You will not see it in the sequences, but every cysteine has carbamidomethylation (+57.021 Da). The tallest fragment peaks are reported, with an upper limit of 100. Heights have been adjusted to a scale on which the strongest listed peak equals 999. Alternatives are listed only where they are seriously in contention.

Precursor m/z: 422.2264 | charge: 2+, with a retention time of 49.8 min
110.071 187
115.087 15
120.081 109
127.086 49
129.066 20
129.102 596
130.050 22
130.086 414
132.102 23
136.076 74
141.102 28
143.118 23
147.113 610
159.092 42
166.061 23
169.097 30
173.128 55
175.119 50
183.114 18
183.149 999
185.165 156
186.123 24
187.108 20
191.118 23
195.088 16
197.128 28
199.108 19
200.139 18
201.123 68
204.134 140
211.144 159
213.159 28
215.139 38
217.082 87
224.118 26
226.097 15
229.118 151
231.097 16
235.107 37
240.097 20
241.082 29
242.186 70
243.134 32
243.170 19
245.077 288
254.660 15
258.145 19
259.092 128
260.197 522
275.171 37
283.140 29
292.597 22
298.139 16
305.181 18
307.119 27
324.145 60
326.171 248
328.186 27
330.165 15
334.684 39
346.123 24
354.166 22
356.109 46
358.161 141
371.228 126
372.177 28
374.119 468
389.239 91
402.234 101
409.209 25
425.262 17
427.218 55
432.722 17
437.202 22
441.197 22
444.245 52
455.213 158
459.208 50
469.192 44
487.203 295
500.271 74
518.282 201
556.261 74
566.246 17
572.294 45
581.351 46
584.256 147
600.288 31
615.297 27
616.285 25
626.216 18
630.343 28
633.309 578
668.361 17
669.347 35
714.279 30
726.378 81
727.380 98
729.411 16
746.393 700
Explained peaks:
  147.113 y1 +K
  260.197 y2 +L
  389.239 y3 +E
  518.282 y4 +E
  633.309 y5 +D
  746.393 y6 +L
  211.144 b2 +PL
  326.171 b3 +D
  455.213 b4 +E
  584.256 b5 +E
  129.102 y1-H2O
  130.086 y1-NH3
  242.186 y2-H2O
  243.170 y2-NH3
  371.228 y3-H2O
  500.271 y4-H2O
  615.297 y5-H2O
  616.285 y5-NH3
  437.202 b4-H2O
  566.246 b5-H2O
  183.149 a2
  427.218 a4
  556.261 a5
  201.123 LD-CO internal
  215.139 EL-CO internal
  217.082 DE-CO internal
  229.118 LD internal
  231.097 EE-CO internal
  241.082 EE-H2O internal
  243.134 EL internal
  245.077 DE internal
  259.092 EE internal
  354.166 EEL-H2O internal
  356.109 DEE-H2O internal
  358.161 LDE internal
  372.177 EEL internal
  374.119 DEE internal
  487.203 LDEE internal
Putative peptide: PLDEELK
ID confidence: very strong
Other candidates: none
Chemical formula: C37H62N8O14
Theoretical neutral mass: 842.4385 Da
Precursor mass error: -0.4 ppm
Bond coverage: 6 of 6
Organism: Bos taurus
Observed mass: 842.438 Da
Termini: one end was not made by the enzyme

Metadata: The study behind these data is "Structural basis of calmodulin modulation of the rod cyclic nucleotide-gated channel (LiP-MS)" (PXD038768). Sample: Bos taurus. Sample conditions: material: rod outer segment membranes. The protease here was trypsin. Data were collected with HCD fragmentation on Orbitrap Exploris 480.